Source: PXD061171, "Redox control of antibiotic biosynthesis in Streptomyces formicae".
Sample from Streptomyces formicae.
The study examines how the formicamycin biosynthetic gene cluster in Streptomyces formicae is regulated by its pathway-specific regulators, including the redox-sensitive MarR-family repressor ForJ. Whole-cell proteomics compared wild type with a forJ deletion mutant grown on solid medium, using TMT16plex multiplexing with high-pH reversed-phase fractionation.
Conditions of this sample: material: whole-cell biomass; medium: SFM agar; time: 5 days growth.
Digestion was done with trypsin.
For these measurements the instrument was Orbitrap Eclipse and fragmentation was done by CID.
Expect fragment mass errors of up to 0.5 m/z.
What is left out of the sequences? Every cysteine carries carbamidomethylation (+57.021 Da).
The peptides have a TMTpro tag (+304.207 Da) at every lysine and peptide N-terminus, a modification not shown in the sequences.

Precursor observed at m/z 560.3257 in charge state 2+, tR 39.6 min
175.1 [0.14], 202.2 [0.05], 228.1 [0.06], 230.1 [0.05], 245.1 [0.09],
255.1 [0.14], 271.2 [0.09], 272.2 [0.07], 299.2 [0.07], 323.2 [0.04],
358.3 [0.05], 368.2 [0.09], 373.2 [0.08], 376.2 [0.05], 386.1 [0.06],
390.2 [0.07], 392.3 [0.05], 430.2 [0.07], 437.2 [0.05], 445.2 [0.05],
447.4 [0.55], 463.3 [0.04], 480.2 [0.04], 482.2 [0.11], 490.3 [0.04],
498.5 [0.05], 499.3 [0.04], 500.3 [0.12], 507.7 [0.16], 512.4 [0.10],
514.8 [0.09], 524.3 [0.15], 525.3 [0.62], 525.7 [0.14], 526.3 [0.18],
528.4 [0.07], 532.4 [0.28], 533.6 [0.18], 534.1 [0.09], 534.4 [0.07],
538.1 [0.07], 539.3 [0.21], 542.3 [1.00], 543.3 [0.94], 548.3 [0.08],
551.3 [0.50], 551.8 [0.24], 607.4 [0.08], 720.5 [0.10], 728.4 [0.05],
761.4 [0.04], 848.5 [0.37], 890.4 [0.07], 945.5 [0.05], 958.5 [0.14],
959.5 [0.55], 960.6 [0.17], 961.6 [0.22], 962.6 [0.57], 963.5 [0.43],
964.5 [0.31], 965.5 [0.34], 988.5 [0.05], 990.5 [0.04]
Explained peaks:
mz,ion
175.1,y1
255.1,y2-17
392.3,b1
445.2,b2-18
463.3,b2
532.4,b3-18
551.3,prec-18^2
607.4,b4
720.5,b5
728.4,y7
848.5,b6
945.5,b7
Best match: SASGLQPR
Match confidence: 0.90
Could also be: -
Modifications: only the fixed ones | Calculated monoisotopic mass: 1118.6369 Da | Precursor mass error: -0.0 ppm | Intensity explained: 17% | Source protein: Polyphosphate kinase (ppk, A0A291QBH5) | Residues: 161-168 | Species: Streptomyces formicae | Order not shown by the fragments: S3-G4